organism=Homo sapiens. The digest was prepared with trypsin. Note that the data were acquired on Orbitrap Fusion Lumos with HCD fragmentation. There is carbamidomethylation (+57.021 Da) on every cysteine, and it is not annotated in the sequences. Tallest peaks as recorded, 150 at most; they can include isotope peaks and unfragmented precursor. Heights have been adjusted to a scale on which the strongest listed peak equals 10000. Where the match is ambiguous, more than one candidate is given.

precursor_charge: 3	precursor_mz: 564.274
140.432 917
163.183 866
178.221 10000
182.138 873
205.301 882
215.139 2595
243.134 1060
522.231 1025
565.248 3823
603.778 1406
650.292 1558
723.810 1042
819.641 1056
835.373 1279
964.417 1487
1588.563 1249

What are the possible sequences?
LEEIK(gg)ENAQDTMR - 99%

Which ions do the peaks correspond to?
y4	522.231
y5	650.292
y7	835.373
y8	964.417
y9++	603.778
b2	243.134
a2	215.139